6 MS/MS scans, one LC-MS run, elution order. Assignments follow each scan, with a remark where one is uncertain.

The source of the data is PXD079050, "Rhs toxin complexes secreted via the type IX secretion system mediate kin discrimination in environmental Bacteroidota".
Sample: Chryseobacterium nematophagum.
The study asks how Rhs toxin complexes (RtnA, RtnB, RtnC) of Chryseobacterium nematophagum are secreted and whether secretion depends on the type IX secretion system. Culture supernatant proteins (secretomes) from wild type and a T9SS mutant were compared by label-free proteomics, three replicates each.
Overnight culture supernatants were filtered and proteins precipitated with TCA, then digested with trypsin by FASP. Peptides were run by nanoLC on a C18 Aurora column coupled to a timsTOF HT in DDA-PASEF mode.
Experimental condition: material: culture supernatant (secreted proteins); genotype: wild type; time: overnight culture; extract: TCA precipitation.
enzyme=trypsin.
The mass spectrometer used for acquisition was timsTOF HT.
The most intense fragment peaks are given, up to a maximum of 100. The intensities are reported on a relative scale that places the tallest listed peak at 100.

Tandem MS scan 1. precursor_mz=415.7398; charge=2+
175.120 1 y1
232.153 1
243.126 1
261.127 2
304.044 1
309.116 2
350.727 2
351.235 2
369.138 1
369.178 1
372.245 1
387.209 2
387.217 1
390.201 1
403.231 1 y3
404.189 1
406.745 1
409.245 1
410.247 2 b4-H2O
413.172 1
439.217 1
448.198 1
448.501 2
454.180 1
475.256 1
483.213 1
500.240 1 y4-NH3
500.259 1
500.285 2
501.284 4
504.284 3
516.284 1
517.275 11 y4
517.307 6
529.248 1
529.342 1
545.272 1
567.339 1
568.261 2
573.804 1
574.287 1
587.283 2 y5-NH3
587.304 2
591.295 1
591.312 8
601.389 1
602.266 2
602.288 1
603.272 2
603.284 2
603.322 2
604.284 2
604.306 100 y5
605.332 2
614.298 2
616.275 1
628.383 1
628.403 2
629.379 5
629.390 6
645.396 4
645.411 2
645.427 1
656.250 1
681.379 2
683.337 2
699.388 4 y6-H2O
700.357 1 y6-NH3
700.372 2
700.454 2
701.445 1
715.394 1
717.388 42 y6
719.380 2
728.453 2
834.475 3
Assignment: ILSNLN[Deamidated]R, probability 95%
Calculated monoisotopic mass: 829.4658 Da
Error: -0.9 ppm
Bond coverage: 5 of 6

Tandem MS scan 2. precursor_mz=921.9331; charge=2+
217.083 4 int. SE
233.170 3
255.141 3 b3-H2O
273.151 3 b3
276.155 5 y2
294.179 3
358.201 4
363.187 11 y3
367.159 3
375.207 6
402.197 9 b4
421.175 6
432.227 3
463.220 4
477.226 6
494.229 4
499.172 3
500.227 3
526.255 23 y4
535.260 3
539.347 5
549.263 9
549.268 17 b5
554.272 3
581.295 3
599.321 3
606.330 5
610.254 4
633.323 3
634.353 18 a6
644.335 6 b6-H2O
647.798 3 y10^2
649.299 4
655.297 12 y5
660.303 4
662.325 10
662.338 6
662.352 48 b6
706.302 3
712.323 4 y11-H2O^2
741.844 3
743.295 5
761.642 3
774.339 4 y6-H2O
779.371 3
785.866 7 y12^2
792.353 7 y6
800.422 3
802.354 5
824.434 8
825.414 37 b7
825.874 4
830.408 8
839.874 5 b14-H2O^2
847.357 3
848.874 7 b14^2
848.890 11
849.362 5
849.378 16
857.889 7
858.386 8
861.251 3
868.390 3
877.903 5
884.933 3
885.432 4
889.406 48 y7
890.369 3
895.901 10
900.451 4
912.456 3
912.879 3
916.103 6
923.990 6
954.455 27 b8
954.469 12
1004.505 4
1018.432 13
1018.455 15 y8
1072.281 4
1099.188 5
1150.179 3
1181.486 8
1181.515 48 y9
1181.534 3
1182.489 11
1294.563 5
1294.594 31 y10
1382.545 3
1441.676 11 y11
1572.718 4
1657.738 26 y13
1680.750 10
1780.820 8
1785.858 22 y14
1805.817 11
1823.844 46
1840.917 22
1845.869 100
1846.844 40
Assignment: GKSEFIYEPHQ[Deamidated]YSEK, probability 99%
Calculated monoisotopic mass: 1841.8472 Da
Error: +2.4 ppm
Bond coverage: 14 of 14

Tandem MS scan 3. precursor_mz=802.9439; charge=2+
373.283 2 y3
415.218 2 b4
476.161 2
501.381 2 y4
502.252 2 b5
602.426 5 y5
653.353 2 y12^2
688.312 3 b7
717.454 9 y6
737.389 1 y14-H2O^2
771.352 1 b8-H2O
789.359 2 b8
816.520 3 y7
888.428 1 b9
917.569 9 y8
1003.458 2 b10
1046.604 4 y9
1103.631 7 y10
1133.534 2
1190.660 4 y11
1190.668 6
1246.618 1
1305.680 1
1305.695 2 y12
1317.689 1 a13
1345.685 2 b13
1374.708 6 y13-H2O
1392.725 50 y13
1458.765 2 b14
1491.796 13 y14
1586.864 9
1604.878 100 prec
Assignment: IVSDSGETVN[Deamidated]TKILK, probability 99%
Calculated monoisotopic mass: 1603.8669 Da
Error: +4.0 ppm
Bond coverage: 14 of 14

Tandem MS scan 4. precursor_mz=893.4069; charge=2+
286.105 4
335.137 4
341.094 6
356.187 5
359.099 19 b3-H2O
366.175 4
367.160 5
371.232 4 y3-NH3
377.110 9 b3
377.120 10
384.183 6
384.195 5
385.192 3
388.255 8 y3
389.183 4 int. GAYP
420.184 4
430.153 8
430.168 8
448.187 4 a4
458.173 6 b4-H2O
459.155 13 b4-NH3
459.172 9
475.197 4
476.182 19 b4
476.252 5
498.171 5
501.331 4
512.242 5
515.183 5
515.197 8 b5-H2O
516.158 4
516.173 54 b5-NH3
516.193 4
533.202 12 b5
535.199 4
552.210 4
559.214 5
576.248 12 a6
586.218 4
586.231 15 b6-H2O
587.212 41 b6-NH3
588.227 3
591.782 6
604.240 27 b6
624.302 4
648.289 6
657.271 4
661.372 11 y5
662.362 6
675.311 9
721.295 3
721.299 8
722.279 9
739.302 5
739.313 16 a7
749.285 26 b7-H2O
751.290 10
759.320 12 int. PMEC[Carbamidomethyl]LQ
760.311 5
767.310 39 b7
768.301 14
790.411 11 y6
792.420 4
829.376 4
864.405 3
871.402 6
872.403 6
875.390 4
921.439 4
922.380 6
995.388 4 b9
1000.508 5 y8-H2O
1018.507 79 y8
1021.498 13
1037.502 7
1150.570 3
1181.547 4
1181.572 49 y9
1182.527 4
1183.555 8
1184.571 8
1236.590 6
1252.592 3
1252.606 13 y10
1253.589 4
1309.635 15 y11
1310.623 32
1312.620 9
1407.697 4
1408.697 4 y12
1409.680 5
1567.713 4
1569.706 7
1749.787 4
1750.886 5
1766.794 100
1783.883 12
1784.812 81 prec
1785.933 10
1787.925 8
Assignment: Q[Deamidated]SC[Carbamidomethyl]VGAYPMEC[Carbamidomethyl]LQIK isolated at M+1, probability 90%
Calculated monoisotopic mass: 1783.7943 Da
Bond coverage: 8 of 14

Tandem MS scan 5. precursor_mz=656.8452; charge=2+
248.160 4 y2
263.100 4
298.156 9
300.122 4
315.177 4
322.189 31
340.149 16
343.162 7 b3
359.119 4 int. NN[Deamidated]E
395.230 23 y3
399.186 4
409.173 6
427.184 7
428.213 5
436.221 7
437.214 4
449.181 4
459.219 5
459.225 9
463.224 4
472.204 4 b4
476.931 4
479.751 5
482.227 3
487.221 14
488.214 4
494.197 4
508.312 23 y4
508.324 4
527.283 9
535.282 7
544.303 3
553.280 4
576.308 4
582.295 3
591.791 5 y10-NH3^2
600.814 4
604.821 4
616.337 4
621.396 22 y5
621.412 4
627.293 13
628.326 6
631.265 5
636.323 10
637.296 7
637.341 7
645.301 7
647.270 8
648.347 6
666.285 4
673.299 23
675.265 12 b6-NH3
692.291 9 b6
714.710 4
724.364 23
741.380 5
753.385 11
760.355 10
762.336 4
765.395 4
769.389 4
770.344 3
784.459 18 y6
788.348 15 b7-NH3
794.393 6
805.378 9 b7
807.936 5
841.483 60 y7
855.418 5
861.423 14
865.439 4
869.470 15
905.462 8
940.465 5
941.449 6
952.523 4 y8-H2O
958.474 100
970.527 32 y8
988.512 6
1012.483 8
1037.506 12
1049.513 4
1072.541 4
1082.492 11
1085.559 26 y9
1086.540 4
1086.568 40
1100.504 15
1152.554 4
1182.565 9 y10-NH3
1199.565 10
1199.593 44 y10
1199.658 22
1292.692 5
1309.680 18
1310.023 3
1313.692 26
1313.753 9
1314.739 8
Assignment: LNN[Deamidated]EGYLIFTK, probability 85% / LN[Deamidated]NEGYLIFTK, probability 10%
Calculated monoisotopic mass: 1311.6711 Da
Error: +3.6 ppm
Bond coverage: 9 of 10

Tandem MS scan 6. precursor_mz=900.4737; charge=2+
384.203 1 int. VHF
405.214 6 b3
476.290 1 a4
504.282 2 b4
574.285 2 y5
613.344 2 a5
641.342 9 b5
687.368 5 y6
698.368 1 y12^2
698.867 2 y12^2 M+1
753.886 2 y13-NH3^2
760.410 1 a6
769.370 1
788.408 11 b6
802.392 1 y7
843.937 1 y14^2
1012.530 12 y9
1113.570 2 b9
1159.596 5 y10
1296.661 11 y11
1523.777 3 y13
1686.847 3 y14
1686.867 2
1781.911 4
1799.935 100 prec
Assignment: IYQVHFPIDISNQ[Deamidated]PK, probability 60% / IYQVHFPIDISN[Deamidated]QPK, probability 35%
Protein match: T9SS C-terminal target domain-containing protein (D1632_04245, A0A3M7LGH3)